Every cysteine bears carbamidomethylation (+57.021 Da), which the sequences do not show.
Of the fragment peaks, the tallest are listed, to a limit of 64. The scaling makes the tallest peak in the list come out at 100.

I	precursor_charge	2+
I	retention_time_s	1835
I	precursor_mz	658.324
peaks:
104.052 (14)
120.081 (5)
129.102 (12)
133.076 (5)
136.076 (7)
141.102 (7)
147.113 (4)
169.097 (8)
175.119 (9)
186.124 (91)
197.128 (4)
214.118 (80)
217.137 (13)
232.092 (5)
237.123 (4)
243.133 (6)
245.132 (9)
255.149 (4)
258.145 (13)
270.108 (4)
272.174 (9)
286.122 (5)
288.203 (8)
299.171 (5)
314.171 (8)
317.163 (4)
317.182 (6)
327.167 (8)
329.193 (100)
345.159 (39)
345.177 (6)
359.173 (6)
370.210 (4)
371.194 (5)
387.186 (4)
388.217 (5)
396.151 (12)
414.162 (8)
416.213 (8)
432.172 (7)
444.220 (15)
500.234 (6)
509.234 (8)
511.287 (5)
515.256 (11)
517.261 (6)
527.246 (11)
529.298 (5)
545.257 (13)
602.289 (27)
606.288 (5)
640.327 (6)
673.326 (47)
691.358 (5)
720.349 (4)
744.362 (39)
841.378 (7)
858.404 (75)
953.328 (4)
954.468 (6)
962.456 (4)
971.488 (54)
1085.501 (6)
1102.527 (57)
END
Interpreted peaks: 175.119 y1 +R | 272.174 y2 +P | 329.193 y3 +G | 444.220 y4 +N[Deamidated] | 515.256 y5 +A | 602.289 y6 +S | 673.326 y7 +A | 744.362 y8 +A | 858.404 y9 +N | 971.488 y10 +L | 1102.527 y11 +M | 214.118 b2 +NV | 345.159 b3 +M | 841.378 y9-17 | 954.468 y10-17 | 1085.501 y11-17 | 186.124 a2 | 317.163 a3 | 217.137 int(ML-28) | 245.132 int(ML) | 270.108 int(N[Deamidated]GP) | 299.171 int(LNA) | 359.173 int(MLN) | 370.210 int(LNAA) | 104.052 imm(M)
Hits:
* NVMLNAASAN[Deamidated]GPR (confident, 99%)
Elemental formula: C53H90N18O19S
Calculated monoisotopic mass: 1314.6350 Da
Share of listed intensity explained: 74%
Bonds covered: 11 of 12
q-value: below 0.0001
Neutral mass: 1314.633 Da
Order not shown by the fragments: N1-V2

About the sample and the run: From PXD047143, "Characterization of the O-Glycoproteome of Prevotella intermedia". Origin (species): Prevotella intermedia ATCC 25611 = DSM 20706. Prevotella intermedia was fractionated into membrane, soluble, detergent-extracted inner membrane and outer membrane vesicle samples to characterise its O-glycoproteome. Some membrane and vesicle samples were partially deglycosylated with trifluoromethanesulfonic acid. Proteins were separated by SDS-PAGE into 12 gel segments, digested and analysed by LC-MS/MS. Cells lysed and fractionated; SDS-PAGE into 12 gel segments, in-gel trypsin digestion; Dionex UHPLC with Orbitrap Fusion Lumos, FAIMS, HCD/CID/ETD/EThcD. Sample details: strain: ATCC 25611. Proteolytic enzyme: trypsin. Which instrument? Orbitrap Fusion Lumos.